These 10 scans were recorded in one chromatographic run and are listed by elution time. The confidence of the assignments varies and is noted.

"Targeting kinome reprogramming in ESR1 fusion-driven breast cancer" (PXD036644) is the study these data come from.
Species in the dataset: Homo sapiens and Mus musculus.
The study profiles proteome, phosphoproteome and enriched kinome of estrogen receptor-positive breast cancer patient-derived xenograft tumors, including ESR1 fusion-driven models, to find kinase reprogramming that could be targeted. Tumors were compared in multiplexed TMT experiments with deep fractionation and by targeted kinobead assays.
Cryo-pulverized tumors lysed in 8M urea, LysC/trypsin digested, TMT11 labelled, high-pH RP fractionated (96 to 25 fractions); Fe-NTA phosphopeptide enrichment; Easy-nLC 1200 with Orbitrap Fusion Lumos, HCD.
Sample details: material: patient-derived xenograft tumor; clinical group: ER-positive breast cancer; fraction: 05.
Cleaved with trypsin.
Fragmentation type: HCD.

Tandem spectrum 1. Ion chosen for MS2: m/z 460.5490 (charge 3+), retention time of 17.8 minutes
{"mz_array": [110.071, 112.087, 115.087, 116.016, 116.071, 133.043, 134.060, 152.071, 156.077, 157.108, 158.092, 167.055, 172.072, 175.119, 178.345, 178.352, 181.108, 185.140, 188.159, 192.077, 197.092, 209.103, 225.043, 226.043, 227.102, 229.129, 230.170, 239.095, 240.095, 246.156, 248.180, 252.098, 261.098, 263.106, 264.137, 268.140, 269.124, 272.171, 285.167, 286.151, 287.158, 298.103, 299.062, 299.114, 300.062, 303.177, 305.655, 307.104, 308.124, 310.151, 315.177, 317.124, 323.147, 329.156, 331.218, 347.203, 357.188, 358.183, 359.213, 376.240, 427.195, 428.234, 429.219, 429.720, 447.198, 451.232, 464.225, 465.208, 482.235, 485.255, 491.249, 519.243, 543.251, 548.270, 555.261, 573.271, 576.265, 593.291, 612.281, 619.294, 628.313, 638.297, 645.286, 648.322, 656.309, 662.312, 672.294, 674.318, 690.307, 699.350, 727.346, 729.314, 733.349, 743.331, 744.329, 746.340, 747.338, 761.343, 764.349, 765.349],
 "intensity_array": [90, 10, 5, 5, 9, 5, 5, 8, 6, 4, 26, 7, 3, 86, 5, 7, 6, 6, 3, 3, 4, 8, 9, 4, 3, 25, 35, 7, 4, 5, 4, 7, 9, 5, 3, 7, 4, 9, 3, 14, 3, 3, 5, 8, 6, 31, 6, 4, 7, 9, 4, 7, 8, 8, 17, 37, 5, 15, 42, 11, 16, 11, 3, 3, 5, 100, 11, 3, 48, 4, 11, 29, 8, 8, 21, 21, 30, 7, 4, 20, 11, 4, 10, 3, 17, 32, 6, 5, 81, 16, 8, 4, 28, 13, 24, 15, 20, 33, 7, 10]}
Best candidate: unassigned

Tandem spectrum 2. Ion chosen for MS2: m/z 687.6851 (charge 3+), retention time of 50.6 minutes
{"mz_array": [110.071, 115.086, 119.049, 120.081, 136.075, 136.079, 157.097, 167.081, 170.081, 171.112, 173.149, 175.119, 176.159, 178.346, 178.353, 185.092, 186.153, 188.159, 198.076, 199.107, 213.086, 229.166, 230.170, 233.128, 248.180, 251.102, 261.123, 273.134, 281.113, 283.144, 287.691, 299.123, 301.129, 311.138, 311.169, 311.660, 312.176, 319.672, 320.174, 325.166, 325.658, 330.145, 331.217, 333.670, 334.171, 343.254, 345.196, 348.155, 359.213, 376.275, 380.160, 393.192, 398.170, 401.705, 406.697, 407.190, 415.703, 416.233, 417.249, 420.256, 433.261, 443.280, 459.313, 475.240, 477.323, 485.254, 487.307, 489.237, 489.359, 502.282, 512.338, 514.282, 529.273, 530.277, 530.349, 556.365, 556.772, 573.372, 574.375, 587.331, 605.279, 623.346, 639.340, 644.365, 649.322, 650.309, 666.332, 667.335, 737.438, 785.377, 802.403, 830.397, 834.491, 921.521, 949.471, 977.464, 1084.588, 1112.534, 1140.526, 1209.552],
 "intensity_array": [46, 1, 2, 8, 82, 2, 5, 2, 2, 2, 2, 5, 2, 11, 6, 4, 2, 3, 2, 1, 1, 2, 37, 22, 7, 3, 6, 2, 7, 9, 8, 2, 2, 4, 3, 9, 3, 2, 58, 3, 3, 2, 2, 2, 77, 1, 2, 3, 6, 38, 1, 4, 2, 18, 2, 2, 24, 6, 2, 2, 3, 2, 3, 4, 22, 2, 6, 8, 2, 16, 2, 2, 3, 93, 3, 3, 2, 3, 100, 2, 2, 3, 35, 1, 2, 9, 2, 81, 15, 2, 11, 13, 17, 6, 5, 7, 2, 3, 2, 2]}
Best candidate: [TMT6plex]-EGNHYFYSPYPTK[TMT6plex]
Posterior probability: 0.99
Annotation: y3 (574.38), b3 (530.28), immonium Y (136.08), b4 (667.34), b4++ (334.17), immonium H (110.07), y1 (376.28), cleaved tag (230.17), a4 (639.34), b5++ (415.70), y2 (477.32), internal PY-CO (233.13), y5 (834.49), a3 (502.28), y4 (737.44), b5 (830.40), a5 (802.40), b4-NH3 (650.31), internal YF-CO (283.14), b6++ (489.24), immonium F (120.08), y3++ (287.69), b6 (977.46), b1 (359.21), y6 (921.52), internal PY (261.12), b2 (416.23), a6 (949.47), internal SP-CO (157.10), internal SP (185.09), internal YF (311.14), b4-NH3++ (325.66), y3-H2O (556.37), internal YS (251.10), y2-H2O (459.31), internal YSP (348.16), a7 (1112.53), b4-H2O++ (325.17), internal YSP-H2O (330.15), b5-NH3++ (407.19), internal PT-CO (171.11), a1 (331.22), internal SP-H2O (167.08), internal HY-CO (273.13), b4-H2O (649.32), internal HY (301.13), b8-H2O++ (605.28), b5-H2O++ (406.70), b7 (1140.53), y7 (1084.59), internal FYS (398.17), b8-H2O (1209.55), internal PT (199.11), internal FYS-H2O (380.16)

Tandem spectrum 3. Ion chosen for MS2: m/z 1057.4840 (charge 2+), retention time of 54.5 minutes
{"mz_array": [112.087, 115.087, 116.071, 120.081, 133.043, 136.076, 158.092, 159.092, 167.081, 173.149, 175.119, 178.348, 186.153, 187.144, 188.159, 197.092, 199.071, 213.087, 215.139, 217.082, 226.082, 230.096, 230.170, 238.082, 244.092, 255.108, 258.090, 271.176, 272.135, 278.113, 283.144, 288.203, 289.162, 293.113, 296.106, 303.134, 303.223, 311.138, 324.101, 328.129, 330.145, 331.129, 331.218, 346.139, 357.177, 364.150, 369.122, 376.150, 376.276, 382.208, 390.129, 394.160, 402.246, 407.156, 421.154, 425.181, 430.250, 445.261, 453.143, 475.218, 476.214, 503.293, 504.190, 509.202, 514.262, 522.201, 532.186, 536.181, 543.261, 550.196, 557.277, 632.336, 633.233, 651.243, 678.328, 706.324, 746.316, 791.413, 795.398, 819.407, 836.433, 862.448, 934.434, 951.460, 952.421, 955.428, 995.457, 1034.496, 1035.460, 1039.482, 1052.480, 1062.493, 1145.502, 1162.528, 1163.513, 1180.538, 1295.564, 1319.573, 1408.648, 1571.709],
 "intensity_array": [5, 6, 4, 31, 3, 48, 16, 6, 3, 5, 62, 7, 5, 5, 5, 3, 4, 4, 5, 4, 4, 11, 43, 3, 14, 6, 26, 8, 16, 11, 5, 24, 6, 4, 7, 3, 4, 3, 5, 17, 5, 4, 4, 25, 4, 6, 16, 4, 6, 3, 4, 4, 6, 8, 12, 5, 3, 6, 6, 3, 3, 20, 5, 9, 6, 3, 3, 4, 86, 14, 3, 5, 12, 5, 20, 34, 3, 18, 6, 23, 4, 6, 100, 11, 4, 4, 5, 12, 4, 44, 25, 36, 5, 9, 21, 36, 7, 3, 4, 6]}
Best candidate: [TMT6plex]-TD[Dehydrated]DYLDQPC[Carbamidomethyl]YETINR
Posterior probability: 0.50
Could also be: [TMT6plex]-TDD[Dehydrated]YLDQPC[Carbamidomethyl]YETINR, probability 0.40
Positional isomers that this scan does not fully resolve.
Annotation (first sequence): b6 (934.43), b3 (543.26), y1 (175.12), immonium Y (136.08), cleaved tag (230.17), b7 (1062.49), y9 (1180.54), b4 (706.32), internal PC[Carbamidomethyl] (258.09), y8 (1052.48), b5 (819.41), y9-NH3 (1163.51), y4 (503.29), a4 (678.33), a5 (791.41), y1-NH3 (158.09), y2-NH3 (272.14), internal DQ (244.09), internal PC[Carbamidomethyl]YE (550.20), internal PC[Carbamidomethyl]Y (421.15), a7 (1034.50), internal PC[Carbamidomethyl]-CO (230.10), y9-H2O (1162.53), y10 (1295.56), internal C[Carbamidomethyl]Y-CO (296.11), y6 (795.40), y12 (1571.71), y2 (289.16), internal C[Carbamidomethyl]YE (453.14), y3 (402.25), internal TI-CO (187.14), internal TI (215.14), immonium R-NH3 (112.09), internal PC[Carbamidomethyl]YET (651.24), internal C[Carbamidomethyl]Y (324.10), y5 (632.34), y8-NH3 (1035.46), y7 (955.43), internal YET (394.16), internal LDQ (357.18), b1 (331.22), internal YE (293.11), internal YET-H2O (376.15), a1 (303.22), y11 (1408.65), immonium C(cam) (133.04), b9 (1319.57)

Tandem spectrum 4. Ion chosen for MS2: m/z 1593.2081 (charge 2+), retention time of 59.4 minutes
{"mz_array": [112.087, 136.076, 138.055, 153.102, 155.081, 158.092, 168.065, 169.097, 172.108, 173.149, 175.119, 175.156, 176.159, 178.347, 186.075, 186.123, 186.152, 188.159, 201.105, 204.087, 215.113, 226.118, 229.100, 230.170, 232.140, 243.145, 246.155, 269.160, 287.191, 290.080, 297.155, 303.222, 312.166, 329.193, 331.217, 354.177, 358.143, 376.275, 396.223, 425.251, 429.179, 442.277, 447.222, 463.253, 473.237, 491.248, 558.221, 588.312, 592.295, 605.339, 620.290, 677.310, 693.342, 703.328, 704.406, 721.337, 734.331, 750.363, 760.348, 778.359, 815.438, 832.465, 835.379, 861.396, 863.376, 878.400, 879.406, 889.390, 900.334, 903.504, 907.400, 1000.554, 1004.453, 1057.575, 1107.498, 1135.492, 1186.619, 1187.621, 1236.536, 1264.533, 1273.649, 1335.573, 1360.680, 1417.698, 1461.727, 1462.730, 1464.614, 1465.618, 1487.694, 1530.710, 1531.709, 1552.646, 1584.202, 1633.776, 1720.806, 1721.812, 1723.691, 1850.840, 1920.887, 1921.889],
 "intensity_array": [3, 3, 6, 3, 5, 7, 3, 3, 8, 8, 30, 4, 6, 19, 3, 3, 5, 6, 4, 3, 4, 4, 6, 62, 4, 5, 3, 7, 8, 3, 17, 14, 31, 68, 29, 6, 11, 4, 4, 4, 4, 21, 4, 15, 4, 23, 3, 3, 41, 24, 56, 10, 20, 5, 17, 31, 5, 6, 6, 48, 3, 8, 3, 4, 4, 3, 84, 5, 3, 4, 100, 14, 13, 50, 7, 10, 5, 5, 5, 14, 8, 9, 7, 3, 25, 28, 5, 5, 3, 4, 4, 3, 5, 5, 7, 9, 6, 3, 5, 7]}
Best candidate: [TMT6plex]-TC[Carbamidomethyl]ETGEPMEAESGDTSSEGPAQVYLPGR via the M+1 peak
Posterior probability: 0.99
Annotation: b6 (907.40), a6 (879.41), y3 (329.19), cleaved tag (230.17), b3 (620.29), y10 (1057.58), b5 (778.36), a3 (592.30), b4 (721.34), y3-NH3 (312.17), y1 (175.12), b1 (331.22), y14 isotope (1462.73), y14 (1461.73), y5 (605.34), b2 (491.25), y4 (442.28), a4 (693.34), y6 (704.41), internal PAQ (297.16), a2 (463.25), a1 (303.22), y9 (1000.55), b9 (1264.53), b7 (1004.45), internal EPM (358.14), b8 (1135.49), y17 isotope (1721.81), b10 (1335.57), y7 (832.47), y12 (1273.65), y19 isotope (1921.89), y17 (1720.81), a8 (1107.50), y13 (1360.68), y1-NH3 (158.09), b5-H2O (760.35), a5 (750.36), internal PM (229.10), b14 (1723.69), internal GPAQ (354.18), y11 isotope (1187.62), a9 (1236.54), b6-H2O (889.39), p-NH3++ (1584.20), b4-H2O (703.33), b11 isotope (1465.62), internal GP (155.08), b11 (1464.61), y19 (1920.89), y16 (1633.78), y11 (1186.62), y2-NH3 (215.11), internal GPA (226.12), y8 (903.50), y2 (232.14), internal PM-CO (201.11), internal PMEA (429.18), y4-NH3 (425.25), internal PAQV (396.22), b2-H2O (473.24), immonium R-NH3 (112.09), internal C[Carbamidomethyl]E (290.08), internal PMEAE (558.22), immonium Y (136.08), y5-NH3 (588.31), y7-NH3 (815.44), internal PA (169.10)

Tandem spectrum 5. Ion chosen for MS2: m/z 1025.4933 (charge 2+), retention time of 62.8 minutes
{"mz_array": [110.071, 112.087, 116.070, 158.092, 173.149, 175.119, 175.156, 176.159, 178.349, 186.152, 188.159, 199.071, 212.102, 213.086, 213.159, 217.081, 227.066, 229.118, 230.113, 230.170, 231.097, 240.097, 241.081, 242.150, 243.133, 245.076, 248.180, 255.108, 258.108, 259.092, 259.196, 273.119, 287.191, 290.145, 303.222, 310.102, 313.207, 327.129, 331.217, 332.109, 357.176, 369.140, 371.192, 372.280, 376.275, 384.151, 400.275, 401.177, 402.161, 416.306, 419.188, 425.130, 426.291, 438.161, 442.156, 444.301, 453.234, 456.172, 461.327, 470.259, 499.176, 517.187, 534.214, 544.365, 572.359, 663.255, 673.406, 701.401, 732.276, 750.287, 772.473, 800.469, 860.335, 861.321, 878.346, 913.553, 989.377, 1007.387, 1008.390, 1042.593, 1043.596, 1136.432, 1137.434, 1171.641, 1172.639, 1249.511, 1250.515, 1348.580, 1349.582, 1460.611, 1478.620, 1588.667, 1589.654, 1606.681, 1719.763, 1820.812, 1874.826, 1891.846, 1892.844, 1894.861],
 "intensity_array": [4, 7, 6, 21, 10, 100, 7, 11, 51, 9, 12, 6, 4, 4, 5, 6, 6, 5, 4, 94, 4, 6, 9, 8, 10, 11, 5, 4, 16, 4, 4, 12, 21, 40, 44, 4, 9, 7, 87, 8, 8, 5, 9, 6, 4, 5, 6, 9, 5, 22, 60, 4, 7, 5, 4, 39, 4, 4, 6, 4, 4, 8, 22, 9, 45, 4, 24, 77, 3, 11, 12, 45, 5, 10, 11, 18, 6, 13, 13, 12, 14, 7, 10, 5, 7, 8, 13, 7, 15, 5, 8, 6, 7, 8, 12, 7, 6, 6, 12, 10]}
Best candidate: [TMT6plex]-TIQEVLEEQSEDEDR via the M+1 peak
Posterior probability: 0.99
Annotation: y1 (175.12), cleaved tag (230.17), b1 (331.22), b4 (701.40), y3 (419.19), b5 (800.47), b3 (572.36), a1 (303.22), y2 (290.15), b2 (444.30), a4 (673.41), a2 (416.31), y4 (534.21), y1-NH3 (158.09), b6 (913.55), internal QE (258.11), y11 isotope (1349.58), b7 isotope (1043.60), y10 isotope (1250.52), y8 isotope (1008.39), y8 (1007.39), a5 (772.47), y2-NH3 (273.12), b7 (1042.59), y6 (750.29), y7 (878.35), internal ED (245.08), internal LE (243.13), y7-NH3 (861.32), y9 isotope (1137.43), a3 (544.37), internal IQE (371.19), y3-H2O (401.18), internal EE-H2O (241.08), internal IQ (242.15), y10 (1249.51), internal SED (332.11), internal QEV (357.18), y4-NH3 (517.19), immonium R-NH3 (112.09), y11 (1348.58), y9 (1136.43), b2-H2O (426.29), b8 isotope (1172.64), internal ED-H2O (227.07), internal SE (217.08), internal QE-H2O (240.10), y13-NH3 (1588.67), y8-H2O (989.38), internal SE-H2O (199.07), y7-H2O (860.34), b8 (1171.64), internal EV (229.12), internal VL (213.16), y3-NH3 (402.16), y12-NH3 (1460.61), internal EE (259.09), y5 (663.26), internal IQEV (470.26), internal EE-CO (231.10), internal QE-CO (230.11), y6-H2O (732.28)

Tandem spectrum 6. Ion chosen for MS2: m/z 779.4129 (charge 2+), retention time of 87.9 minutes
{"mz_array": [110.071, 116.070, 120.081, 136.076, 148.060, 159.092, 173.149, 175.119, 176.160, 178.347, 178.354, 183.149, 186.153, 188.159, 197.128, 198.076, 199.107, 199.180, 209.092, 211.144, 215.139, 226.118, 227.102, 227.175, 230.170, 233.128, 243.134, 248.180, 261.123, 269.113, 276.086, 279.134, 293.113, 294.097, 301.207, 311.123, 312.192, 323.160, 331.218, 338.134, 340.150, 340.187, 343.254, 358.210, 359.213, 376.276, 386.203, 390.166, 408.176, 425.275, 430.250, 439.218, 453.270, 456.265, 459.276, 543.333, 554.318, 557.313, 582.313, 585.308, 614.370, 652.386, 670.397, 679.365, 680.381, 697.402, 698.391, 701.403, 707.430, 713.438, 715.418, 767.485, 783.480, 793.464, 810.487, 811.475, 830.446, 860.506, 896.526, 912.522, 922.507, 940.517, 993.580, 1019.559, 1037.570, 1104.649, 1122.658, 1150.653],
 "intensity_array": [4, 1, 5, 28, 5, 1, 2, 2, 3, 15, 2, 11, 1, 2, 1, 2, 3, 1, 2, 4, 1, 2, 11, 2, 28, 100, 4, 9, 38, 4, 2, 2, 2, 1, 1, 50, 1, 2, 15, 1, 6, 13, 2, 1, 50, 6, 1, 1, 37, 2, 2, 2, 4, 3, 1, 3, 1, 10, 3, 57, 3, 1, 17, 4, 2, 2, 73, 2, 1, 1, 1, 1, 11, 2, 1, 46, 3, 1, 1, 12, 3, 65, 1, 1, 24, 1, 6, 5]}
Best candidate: [TMT6plex]-EPELLEPIPYE
Posterior probability: 0.99
Annotation: internal PY-CO (233.13), b4 (698.39), b6 (940.52), b3 (585.31), b1 (359.21), y2 (311.12), b5 (811.48), internal PY (261.12), y3 (408.18), cleaved tag (230.17), immonium Y (136.08), b7 (1037.57), a4 (670.40), a1 (331.22), internal PEL (340.19), a6 (912.52), a5 (783.48), internal PI-CO (183.15), internal PE (227.10), a3 (557.31), a8 (1122.66), b8 (1150.65), y1 (148.06), internal PELL (453.27), internal PELLEP (679.37), internal EL (243.13), internal PI (211.14), internal PELLE (582.31), b2 (456.27), internal PE-CO (199.11), b6-H2O (922.51), b4-H2O (680.38), y2-H2O (293.11), internal PE-H2O (209.09), internal LL (227.18), b5-H2O (793.46), internal LL-CO (199.18), y3-H2O (390.17), b7-H2O (1019.56), internal EL-CO (215.14)

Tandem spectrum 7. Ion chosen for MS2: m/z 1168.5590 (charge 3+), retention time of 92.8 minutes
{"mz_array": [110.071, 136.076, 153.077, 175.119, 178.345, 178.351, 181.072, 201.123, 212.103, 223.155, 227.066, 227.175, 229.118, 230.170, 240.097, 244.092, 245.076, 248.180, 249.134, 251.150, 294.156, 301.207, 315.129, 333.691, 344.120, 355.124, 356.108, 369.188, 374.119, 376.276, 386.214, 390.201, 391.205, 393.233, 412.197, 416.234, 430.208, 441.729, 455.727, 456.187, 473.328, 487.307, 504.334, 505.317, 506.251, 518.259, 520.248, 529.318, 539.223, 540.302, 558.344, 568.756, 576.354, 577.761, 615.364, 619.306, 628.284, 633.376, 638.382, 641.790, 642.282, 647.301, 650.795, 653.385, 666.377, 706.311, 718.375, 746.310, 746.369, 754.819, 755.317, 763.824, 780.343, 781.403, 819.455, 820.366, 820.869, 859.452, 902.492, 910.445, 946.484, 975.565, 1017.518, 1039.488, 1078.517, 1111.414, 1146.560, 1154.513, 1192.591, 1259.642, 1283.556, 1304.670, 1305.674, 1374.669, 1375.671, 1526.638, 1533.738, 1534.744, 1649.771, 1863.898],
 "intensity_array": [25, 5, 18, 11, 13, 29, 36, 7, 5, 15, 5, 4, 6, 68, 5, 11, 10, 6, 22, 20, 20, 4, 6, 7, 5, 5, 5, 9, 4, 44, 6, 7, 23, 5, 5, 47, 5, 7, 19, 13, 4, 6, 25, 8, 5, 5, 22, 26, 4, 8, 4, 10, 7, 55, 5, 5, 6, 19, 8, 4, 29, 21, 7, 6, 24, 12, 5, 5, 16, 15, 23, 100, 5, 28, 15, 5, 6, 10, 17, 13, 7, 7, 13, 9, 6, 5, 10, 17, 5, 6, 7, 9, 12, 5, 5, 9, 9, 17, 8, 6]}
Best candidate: [TMT6plex]-ADLHDEEDEQDILLAQDLEDM[Oxidation]WEQK[TMT6plex] via the M+1 peak
Posterior probability: 0.98
Annotation: b11++ (763.82), cleaved tag (230.17), b8++ (577.76), b2 (416.23), y1 (376.28), b9++ (642.28), b5 (781.40), b3 (529.32), y2 (504.33), immonium H (110.07), b4 (666.38), b5++ (391.21), b11-NH3++ (755.32), b7++ (520.25), internal LH (251.15), y3 (633.38), b6++ (455.73), b8 (1154.51), y5-CH4SO (902.49), b11-H2O++ (754.82), internal LH-CO (223.16), y4 (819.46), y6-CH4SO (1017.52), b6 (910.45), b10++ (706.31), internal QD (244.09), b8-H2O++ (568.76), internal DE (245.08), y7-CH4SO (1146.56), b7 (1039.49), b11 (1526.64), a4 (638.38), b4++ (333.69), b9 (1283.56), internal DL-CO (201.12), internal AQD (315.13), internal DL (229.12), y8-CH4SO (1259.64), y2-NH3 (487.31), b12++ isotope (820.87), y9-CH4SO isotope (1375.67), y9-CH4SO (1374.67), internal DEE-H2O (356.11), internal DE-H2O (227.07), y3-H2O (615.36), b12++ (820.37), internal IL (227.18), b1 (301.21), internal DEE (374.12)

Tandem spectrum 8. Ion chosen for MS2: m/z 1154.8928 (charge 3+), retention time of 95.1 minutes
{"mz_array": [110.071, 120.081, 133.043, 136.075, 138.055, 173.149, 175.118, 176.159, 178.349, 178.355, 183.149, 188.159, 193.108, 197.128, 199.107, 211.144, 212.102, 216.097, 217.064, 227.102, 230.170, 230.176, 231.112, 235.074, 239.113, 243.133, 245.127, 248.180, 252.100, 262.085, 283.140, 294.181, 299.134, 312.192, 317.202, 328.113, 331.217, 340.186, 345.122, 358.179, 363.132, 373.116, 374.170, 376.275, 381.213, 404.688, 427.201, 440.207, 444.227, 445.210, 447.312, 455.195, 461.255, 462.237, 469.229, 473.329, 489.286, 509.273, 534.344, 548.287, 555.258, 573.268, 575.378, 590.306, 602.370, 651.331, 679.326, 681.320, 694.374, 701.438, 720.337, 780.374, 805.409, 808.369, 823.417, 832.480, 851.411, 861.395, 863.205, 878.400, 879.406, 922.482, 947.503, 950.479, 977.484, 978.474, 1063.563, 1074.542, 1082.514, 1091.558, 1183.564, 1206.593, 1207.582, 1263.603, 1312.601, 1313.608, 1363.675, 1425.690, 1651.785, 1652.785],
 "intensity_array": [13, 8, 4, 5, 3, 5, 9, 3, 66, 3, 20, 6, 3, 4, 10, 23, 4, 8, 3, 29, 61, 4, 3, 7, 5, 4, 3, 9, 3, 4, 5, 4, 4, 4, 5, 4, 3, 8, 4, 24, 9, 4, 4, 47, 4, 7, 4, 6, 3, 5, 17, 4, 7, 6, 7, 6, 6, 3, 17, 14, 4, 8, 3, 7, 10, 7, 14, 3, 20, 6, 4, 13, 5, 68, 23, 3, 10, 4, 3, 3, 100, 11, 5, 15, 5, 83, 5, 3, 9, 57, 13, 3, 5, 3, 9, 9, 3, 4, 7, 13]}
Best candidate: [TMT6plex]-SGSSMEAVLPIM[Oxidation]SQFPEIETC[Carbamidomethyl]VEC[Carbamidomethyl]SAK[TMT6plex] via the M+1 peak
Posterior probability: 0.80
Could also be: [TMT6plex]-SGSSMEAVLP[Oxidation]IMSQFPEIETC[Carbamidomethyl]VEC[Carbamidomethyl]SAK[TMT6plex] via the M+1 peak, probability 0.15
Positional isomers that this scan does not fully resolve.
Annotation (first sequence): b7 (879.41), b8 (978.47), b6 (808.37), cleaved tag (230.17), b9 (1091.56), y1 (376.28), internal PE (227.10), internal PIM[Oxidation] (358.18), y5 (823.42), internal LP (211.14), internal LP-CO (183.15), y4 (694.37), y2 (447.31), y3 (534.34), a8 (950.48), b4 (548.29), b5 (679.33), a6 (780.37), y8 (1183.56), y12 isotope (1652.79), y6 (922.48), internal PE-CO (199.11), a7 (851.41), y9 isotope (1313.61), internal M[Oxidation]SQ (363.13), y9 (1312.60), y7 (1082.51), immonium F (120.08), internal PEI (340.19), internal SQ (216.10), internal PIM[Oxidation]SQ (573.27), y12 (1651.79), b3 (461.26), internal PEIE (469.23), internal M[Oxidation]S (235.07), a5 (651.33), a9 (1063.56), b1 (317.20), internal PIM[Oxidation]S (445.21), y5-H2O (805.41), y10 (1425.69), internal EI (243.13), internal PIM[Oxidation]SQF (720.34), b7-H2O (861.40), internal M[Oxidation]SQ-H2O (345.12), internal FPE (374.17), immonium C(cam) (133.04), internal TC[Carbamidomethyl] (262.09), internal FP (245.13), internal M[Oxidation]S-H2O (217.06)

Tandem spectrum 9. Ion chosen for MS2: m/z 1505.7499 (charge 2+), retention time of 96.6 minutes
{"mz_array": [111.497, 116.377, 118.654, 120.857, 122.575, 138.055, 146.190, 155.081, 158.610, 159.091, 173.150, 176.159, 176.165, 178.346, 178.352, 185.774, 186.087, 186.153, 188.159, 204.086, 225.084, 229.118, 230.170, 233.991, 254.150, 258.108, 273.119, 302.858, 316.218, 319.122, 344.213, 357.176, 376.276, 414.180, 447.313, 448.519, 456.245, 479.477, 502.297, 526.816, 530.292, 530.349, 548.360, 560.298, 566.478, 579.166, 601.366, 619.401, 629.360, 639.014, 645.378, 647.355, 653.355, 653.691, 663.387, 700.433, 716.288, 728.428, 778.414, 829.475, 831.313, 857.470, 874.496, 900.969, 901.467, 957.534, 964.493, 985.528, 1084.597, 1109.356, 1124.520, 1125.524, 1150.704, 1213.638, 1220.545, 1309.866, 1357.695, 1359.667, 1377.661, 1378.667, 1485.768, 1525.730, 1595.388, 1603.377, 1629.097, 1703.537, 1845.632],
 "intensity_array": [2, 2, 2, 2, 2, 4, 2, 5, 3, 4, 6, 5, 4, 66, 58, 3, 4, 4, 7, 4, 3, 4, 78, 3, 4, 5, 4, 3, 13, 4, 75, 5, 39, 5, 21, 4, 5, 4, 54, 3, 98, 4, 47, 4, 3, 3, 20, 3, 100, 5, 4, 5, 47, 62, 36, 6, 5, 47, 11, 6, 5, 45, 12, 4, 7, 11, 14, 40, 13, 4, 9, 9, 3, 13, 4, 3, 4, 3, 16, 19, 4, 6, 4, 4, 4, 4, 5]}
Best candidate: [TMT6plex]-NWVVEQVESGQFPGVC[Carbamidomethyl]WDDTAK[TMT6plex] via the M+1 peak
Posterior probability: 0.99
Annotation: b3 (629.36), b2 (530.29), cleaved tag (230.17), b1 (344.21), a2 (502.30), b4 (728.43), y3 (548.36), b5 (857.47), b6 (985.53), y1 (376.28), y4 (663.39), y2 (447.31), a3 (601.37), y10 isotope (1378.67), y10 (1377.66), y6 (964.49), a1 (316.22), b7 (1084.60), b8 (1213.64), a6 (957.53), y5 (778.41), y7 isotope (1125.52), y7 (1124.52), a5 (829.48), a4 (700.43), internal PG (155.08), internal VEQ (357.18), internal VVEQ (456.25), internal EQ (258.11), internal PGVC[Carbamidomethyl] (414.18), y4-H2O (645.38), y3-H2O (530.35), internal PGV (254.15), b10 (1357.70), internal GQ (186.09), internal VE (229.12), immonium W (159.09), internal SGQ (273.12), y10-H2O (1359.67)

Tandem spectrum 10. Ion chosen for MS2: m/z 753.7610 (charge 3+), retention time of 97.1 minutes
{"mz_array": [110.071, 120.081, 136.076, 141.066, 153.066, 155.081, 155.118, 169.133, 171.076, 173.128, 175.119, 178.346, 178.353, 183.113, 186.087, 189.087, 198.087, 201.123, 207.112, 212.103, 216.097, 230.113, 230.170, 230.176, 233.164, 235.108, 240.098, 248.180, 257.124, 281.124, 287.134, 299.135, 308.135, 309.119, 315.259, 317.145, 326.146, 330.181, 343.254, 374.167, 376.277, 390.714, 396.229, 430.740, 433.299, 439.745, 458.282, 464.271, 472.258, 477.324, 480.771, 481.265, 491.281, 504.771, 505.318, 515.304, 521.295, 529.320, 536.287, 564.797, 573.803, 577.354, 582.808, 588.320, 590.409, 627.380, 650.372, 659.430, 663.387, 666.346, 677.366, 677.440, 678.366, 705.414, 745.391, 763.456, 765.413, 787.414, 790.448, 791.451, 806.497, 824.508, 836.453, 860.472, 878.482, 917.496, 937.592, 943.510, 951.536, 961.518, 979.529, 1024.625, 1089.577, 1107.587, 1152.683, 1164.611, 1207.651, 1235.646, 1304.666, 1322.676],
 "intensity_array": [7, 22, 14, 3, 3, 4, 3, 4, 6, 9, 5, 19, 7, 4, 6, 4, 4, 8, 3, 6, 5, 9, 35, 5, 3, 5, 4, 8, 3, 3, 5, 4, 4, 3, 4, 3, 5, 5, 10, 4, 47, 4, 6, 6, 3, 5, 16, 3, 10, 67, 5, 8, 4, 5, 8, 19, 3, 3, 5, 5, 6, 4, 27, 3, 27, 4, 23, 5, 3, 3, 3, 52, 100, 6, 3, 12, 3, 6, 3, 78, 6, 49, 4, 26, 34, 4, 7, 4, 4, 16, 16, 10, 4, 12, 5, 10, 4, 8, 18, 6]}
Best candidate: [TMT6plex]-LDGYISTQGASLFSLTK[TMT6plex]
Posterior probability: 0.99
Annotation: b4 (678.37), b5 (791.45), y2 (477.32), y4 (677.44), y5 (824.51), y1 (376.28), cleaved tag (230.17), b6 (878.48), y3 (590.41), b6-H2O (860.47), a4 (650.37), immonium F (120.08), b3 (515.30), b11-H2O (1304.67), b7 (979.53), b7-H2O (961.52), b2 (458.28), immonium Y (136.08), b8 (1107.59), a5 (763.46), b9 (1164.61), b1 (343.25), y7 (1024.63), internal IS-CO (173.13), internal TQ (230.11), internal IS (201.12), b10 (1235.65), y6 (937.59), internal ST-H2O (171.08), internal TQ-H2O (212.10), y5-H2O (806.50), internal QG (186.09), b11 (1322.68), y9 (1152.68), y4-H2O (659.43), internal GAS (216.10), internal TQG (287.13), internal FS (235.11), a7 (951.54), a1 (315.26), internal STQG (374.17), b8-H2O (1089.58), internal ST (189.09), internal IS-H2O (183.11), internal GAS-H2O (198.09), a10 (1207.65), internal STQ-H2O (299.14), internal QGA (257.12), internal STQ (317.15), internal FS-CO (207.11)